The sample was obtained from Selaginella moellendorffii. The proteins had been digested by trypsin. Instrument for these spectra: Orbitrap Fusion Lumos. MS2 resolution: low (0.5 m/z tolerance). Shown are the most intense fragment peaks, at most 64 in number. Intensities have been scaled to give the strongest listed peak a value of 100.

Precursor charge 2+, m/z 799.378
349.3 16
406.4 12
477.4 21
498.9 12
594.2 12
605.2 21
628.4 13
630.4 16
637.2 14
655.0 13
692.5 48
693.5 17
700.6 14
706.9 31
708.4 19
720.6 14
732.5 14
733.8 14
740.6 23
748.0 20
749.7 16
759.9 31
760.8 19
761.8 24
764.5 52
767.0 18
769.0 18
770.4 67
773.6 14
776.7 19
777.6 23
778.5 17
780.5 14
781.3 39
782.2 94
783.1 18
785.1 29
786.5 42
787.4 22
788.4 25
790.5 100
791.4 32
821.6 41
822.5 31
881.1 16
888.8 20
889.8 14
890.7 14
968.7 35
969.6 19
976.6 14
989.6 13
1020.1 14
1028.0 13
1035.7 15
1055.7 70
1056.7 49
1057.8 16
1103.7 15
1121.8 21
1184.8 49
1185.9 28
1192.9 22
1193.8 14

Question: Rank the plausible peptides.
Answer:
  VSNLESFESQAGSSR	0.99

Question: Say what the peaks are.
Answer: parent-H2O^2+ 790.5 | y10 1055.7 | y11 1184.8 | y10 isotope 1056.7 | y7 692.5 | y8 821.6 | y9 968.7 | y11 isotope 1185.9 | b7 777.6 | b10 1121.8 | y5 477.4 | y9 isotope 969.6 | y7 isotope 693.5 | b6 630.4 | y3 349.3 | b10-H2O 1103.7 | b9-NH3 976.6 | y4 406.4

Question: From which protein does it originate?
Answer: Agenet domain-containing protein (SELMODRAFT_415212, D8RVD7), residues 362 to 376.

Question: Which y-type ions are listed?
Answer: y3, y4, y5, y7, y8, y9, y10 and y11.

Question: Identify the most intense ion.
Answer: The ion parent-H2O^2+ gives the peak at m/z 790.5; it corresponds to the whole peptide after loss of water.

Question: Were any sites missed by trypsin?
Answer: No, none.